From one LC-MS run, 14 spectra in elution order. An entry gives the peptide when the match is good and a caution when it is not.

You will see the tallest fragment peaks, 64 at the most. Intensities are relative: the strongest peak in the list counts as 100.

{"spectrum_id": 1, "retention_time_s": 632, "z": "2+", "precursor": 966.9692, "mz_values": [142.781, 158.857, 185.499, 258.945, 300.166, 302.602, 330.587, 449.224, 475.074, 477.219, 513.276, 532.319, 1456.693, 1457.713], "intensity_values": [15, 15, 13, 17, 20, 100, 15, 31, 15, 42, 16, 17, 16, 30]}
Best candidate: GPQGHPVYGNEQHSLQGK
Confidence in the match: toss-up
Neutral mass: 1931.924 Da
Peak identities: 477.219 is b5, 449.224 is a5, 532.319 is y5, 1456.693 is y13

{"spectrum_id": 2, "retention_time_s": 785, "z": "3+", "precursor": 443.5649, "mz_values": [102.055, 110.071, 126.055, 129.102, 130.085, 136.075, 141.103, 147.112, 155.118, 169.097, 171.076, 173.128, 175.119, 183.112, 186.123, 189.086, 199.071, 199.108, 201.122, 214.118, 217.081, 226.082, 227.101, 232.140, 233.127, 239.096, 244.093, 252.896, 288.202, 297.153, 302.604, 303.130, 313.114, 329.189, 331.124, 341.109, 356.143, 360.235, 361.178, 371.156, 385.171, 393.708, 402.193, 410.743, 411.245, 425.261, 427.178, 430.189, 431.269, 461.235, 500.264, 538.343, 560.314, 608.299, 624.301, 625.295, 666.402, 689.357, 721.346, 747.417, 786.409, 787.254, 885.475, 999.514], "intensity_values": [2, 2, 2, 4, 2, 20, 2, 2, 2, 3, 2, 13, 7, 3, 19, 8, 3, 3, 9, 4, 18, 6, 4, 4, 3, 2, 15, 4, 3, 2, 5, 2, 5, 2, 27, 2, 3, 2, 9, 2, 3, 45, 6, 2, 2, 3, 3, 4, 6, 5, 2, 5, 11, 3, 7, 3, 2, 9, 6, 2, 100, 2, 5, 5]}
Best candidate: ISENVPEEAKGR
Confidence in the match: near certain
Calculated monoisotopic mass: 1327.6732 Da; Taxon: Aspergillus brasiliensis; Neutral mass: 1327.673 Da; Order taken from the database: none
Peak identities: 786.409 is y7, 393.708 is y7++, 331.124 is internal SEN, 186.123 is internal KG, 217.081 is internal SE, 244.093 is internal EN, 173.128 is a2, 560.314 is y5, 201.122 is b2, 689.357 is y6, 189.086 is internal SE-CO, 175.119 is y1, 226.082 is internal EN-H2O, 431.269 is y4, 885.475 is y8, 999.514 is y9, 313.114 is internal SEN-H2O, 227.101 is internal PE, 214.118 is internal NV, 430.189 is internal SENV, 232.140 is y2, 608.299 is y11++, 199.108 is internal PE-CO, 199.071 is internal SE-H2O, 427.178 is b4-NH3, 356.143 is internal PEE, 183.112 is b2-H2O, 500.264 is y9++, 360.235 is y3, 102.055 is imm E

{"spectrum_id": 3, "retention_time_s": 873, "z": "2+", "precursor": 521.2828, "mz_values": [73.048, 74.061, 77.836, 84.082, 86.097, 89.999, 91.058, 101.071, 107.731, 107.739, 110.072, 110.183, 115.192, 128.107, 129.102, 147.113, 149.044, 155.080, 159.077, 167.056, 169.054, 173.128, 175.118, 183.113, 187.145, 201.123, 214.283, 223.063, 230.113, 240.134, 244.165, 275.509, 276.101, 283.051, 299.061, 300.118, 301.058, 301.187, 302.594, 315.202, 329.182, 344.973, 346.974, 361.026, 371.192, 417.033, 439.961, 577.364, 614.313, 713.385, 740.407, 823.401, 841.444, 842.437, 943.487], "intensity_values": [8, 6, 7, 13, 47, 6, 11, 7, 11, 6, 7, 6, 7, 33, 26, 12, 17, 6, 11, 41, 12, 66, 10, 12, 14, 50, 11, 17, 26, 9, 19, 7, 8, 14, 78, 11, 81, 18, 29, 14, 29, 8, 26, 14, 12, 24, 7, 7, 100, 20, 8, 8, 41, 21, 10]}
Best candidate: VTGAVPSDAPK
Confidence in the match: near certain
Calculated monoisotopic mass: 1040.5502 Da; Taxon: Aspergillus brasiliensis; Neutral mass: 1040.551 Da; Order taken from the database: V1-T2, G3-A4, P6-D8
Peak identities: 614.313 is y6, 173.128 is a2, 201.123 is b2, 841.444 is y9, 329.182 is b4, 230.113 is internal TGA, 129.102 is y1-H2O, 713.385 is y7, 244.165 is y2, 301.187 is a4, 315.202 is y3, 84.082 is imm K-NH3, 147.113 is y1, 183.113 is b2-H2O, 300.118 is internal PSD, 240.134 is b3-H2O, 74.061 is imm T

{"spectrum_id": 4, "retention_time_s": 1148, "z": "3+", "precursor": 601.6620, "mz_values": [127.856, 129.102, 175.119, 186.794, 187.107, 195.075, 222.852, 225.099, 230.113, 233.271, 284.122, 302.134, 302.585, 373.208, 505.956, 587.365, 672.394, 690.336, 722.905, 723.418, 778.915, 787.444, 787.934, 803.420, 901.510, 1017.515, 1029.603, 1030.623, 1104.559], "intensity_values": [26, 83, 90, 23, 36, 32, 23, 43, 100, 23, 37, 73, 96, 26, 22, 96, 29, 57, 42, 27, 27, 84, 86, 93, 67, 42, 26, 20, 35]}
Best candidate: TQETSNLKNTVGNLKR
Confidence in the match: very likely
Calculated monoisotopic mass: 1801.9646 Da; Taxon: Aspergillus brasiliensis; Neutral mass: 1801.964 Da; Order taken from the database: T1-Q2, S5-L7, N9-V11, G12-K15
Peak identities: 230.113 is b2, 587.365 is y5, 175.119 is y1, 787.444 is y14++, 901.510 is y8, 722.905 is y13++, 672.394 is y12++, 778.915 is y14-NH3++, 1029.603 is y9

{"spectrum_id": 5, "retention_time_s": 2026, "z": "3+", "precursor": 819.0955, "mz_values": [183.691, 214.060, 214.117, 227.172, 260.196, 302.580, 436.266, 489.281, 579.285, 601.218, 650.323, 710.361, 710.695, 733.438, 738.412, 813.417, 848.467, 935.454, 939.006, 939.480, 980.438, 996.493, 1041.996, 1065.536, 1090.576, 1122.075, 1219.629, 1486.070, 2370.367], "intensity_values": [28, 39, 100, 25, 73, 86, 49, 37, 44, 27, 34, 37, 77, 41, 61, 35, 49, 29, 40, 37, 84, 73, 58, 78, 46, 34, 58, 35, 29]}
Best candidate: VNLHDASGADKKEELDTSTAILK
Confidence in the match: very likely
Calculated monoisotopic mass: 2454.2602 Da; Taxon: Aspergillus brasiliensis; Neutral mass: 2454.265 Da; Order taken from the database: V1-N2, S7-D10, E13-L15, T17-A20, L22-K23
Peak identities: 214.117 is b2, 980.438 is b10, 710.695 is y20+++ isotope, 260.196 is y2, 996.493 is y19++, 738.412 is y13++, 1219.629 is y11, 1041.996 is b20++, 848.467 is y8, 579.285 is b5, 733.438 is y7, 710.361 is y20+++, 813.417 is precursor-NH3+++, 650.323 is b6, 227.172 is internal IL

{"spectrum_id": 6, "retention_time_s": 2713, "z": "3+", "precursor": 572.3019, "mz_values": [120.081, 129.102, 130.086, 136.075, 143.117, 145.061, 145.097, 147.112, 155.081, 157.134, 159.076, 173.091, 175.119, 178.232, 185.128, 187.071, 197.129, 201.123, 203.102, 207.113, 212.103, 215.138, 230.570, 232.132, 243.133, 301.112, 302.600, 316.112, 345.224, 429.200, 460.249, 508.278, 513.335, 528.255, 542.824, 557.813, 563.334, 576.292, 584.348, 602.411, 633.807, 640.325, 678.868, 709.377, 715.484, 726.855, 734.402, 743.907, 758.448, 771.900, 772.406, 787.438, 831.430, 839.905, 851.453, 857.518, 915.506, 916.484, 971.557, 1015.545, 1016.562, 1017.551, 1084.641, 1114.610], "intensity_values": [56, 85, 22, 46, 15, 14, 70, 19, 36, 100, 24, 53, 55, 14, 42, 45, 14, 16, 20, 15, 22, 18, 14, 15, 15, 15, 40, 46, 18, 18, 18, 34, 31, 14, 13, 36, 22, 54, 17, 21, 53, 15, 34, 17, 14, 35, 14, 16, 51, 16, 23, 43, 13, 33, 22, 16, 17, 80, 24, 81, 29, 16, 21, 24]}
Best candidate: ATGEELVVEGLREGQK
Confidence in the match: very likely
Calculated monoisotopic mass: 1713.8897 Da; Taxon: Aspergillus brasiliensis; Neutral mass: 1713.884 Da; Order taken from the database: A1-T2, G3-E4, E5-L6, G10-Q15
Peak identities: 129.102 is y1-H2O, 1015.545 is y9, 916.484 is y8, 145.097 is a2, 173.091 is b2, 316.112 is internal GEE, 787.438 is y7, 155.081 is b2-H2O, 557.813 is y10++, 678.868 is y12++, 508.278 is y9++, 1114.610 is y10, 772.406 is y14++ isotope, 130.086 is y1-NH3, 212.103 is b3-H2O, 147.112 is y1, 771.900 is y14++, 734.402 is y13-H2O++
Looks chimeric with: ALDNAM[Oxidation]LNVGLKDVAR, charge 3, m/z 572.64; its peaks: 175.119 is y1, 185.128 is b2, 345.224 is y3, 460.249 is y4, 758.448 is y7, 857.518 is y8, 971.557 is y9, 1084.641 is y10

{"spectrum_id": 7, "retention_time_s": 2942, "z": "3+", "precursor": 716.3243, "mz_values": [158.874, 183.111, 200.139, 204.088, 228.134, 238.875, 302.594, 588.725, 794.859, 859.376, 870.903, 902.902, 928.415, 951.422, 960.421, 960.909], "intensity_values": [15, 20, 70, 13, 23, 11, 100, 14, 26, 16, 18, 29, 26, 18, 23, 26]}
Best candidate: NLDSEIDDDEFRKM[Oxidation]FEK
Confidence in the match: very likely
Calculated monoisotopic mass: 2145.9525 Da; Taxon: Aspergillus brasiliensis; Neutral mass: 2145.951 Da; Order taken from the database: N1-L2, I6-K17
Peak identities: 200.139 is a2, 902.902 is y14++, 928.415 is y15-CH4SO++, 794.859 is y12++, 960.421 is y15++, 228.134 is b2, 870.903 is y14-CH4SO++, 951.422 is y15-H2O++, 859.376 is y13++

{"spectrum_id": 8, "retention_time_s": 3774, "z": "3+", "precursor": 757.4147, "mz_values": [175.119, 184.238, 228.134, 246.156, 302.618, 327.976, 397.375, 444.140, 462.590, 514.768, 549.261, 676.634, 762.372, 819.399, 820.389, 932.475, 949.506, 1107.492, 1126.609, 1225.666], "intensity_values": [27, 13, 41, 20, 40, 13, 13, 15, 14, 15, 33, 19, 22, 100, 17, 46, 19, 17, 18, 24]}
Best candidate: VQVDTQLKDVVILGNVSSEAR
Confidence in the match: very likely
Calculated monoisotopic mass: 2269.2278 Da; Taxon: Aspergillus brasiliensis; Neutral mass: 2269.222 Da; Order taken from the database: V1-Q2, V3-V10, N15-V16, S17-E19
Peak identities: 819.399 is y8, 932.475 is y9, 228.134 is b2, 549.261 is y5, 175.119 is y1, 1225.666 is b11, 762.372 is y7, 246.156 is y2, 1126.609 is b10, 514.768 is y10-NH3++

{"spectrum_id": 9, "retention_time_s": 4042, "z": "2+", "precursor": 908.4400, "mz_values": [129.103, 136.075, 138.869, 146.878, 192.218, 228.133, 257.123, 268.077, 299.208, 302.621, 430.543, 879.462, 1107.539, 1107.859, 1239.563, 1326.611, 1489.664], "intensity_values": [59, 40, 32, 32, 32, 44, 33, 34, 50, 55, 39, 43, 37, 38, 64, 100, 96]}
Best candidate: AVGVYSGGMDQAASIFSR
Confidence in the match: very likely
Calculated monoisotopic mass: 1814.8621 Da; Taxon: Aspergillus brasiliensis; Neutral mass: 1814.865 Da; Order taken from the database: A1-G3, G7-D10, Q11-R18
Peak identities: 1326.611 is y13, 1489.664 is y14, 1239.563 is y12, 228.133 is b3, 879.462 is y8, 136.075 is imm Y

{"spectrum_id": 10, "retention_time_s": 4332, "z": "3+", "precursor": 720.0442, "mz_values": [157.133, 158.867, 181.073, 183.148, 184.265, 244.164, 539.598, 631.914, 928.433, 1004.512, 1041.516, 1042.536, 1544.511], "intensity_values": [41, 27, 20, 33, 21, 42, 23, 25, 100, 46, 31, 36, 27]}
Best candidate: LRGVEEEDILPGFVLC[Carbamidomethyl]SPK
Confidence in the match: toss-up
Neutral mass: 2157.111 Da
Peak identities: 928.433 is b8, 1004.512 is y9, 244.164 is y2, 1041.516 is b9

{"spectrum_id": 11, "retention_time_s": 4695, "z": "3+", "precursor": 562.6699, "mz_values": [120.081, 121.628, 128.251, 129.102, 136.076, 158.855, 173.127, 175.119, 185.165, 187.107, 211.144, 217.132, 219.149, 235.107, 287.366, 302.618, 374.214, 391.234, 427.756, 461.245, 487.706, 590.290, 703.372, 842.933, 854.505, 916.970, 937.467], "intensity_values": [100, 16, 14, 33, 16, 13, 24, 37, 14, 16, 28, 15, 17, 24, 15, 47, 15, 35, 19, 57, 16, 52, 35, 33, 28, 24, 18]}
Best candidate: VKLPLVVSFLESGAAR
Confidence in the match: very likely
Calculated monoisotopic mass: 1684.9876 Da; Taxon: Aspergillus brasiliensis; Neutral mass: 1684.988 Da; Order taken from the database: V1-V7, S8-F9, G13-A15
Peak identities: 120.081 is imm F, 461.245 is y5, 590.290 is y6, 175.119 is y1, 703.372 is y7, 211.144 is b2-NH3, 235.107 is internal SF, 937.467 is y9, 187.107 is internal VS, 374.214 is y4

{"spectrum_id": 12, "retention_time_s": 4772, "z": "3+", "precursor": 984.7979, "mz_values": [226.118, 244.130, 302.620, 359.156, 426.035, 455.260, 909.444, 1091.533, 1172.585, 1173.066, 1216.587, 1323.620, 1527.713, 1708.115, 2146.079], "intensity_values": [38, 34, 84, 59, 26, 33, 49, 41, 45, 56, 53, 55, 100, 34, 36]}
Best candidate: DKDYSYNLANQLGFGDNKDFVELMR
Confidence in the match: very likely
Calculated monoisotopic mass: 2951.3760 Da; Taxon: Aspergillus brasiliensis; Neutral mass: 2951.372 Da; Order taken from the database: D1-K2, Y4-S5, Y6-L12, G13-F14, G15-K18, D19-R25
Peak identities: 1527.713 is y13, 359.156 is b3, 1323.620 is y11, 909.444 is y7, 1172.585 is y20++, 226.118 is b2-H2O, 244.130 is b2

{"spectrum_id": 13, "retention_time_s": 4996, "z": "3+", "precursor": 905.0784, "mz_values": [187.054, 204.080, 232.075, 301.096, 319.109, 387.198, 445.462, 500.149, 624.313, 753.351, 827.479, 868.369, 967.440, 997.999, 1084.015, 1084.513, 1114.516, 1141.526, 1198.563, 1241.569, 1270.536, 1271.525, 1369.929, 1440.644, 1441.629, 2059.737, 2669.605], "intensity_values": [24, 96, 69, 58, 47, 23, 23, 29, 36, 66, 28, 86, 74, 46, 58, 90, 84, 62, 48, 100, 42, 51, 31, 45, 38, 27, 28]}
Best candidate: C[Carbamidomethyl]ASLDGDADRIVYYFVDESNTFR
Confidence in the match: near certain
Calculated monoisotopic mass: 2712.2126 Da; Taxon: Aspergillus brasiliensis; Neutral mass: 2712.213 Da; Order taken from the database: C1-A2, G6-D7, A8-V12, S19-R23
Peak identities: 1241.569 is y21++, 204.080 is a2, 1084.513 is y18++ isotope, 868.369 is y7, 1114.516 is y9, 967.440 is y8, 232.075 is b2, 753.351 is y6, 1141.526 is y19++, 1084.015 is y18++, 301.096 is b3-H2O, 319.109 is b3, 997.999 is y16++, 1440.644 is y11, 624.313 is y5

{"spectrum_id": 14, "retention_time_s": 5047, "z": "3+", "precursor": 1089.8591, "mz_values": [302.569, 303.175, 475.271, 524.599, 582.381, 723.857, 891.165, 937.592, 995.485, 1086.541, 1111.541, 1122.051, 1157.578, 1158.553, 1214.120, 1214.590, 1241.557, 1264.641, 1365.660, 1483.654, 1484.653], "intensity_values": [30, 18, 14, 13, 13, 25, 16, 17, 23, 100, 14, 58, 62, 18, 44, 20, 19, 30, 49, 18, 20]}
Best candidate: SSSEFSDTLAAPLASEIDELAERSESLEQR
Confidence in the match: very likely
Calculated monoisotopic mass: 3266.5426 Da; Taxon: Aspergillus brasiliensis; Neutral mass: 3266.555 Da; Order taken from the database: S1-F5, S6-D7, P12-D18, E19-E28, Q29-R30
Peak identities: 1086.541 is y19++, 1157.578 is y21++, 1122.051 is y20++, 1365.660 is y25++, 1214.120 is y22++, 1264.641 is y23++, 723.857 is y12++, 303.175 is y2

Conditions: Sample: Aspergillus brasiliensis CBS 101740. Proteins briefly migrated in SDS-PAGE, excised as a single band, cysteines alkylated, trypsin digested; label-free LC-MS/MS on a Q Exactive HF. Conditions of this sample: strain: CBS 101740; material: conidia; treatment: untreated control; dose: 0 J/cm2. The proteins were cleaved with trypsin. The spectra were recorded on Q Exactive HF.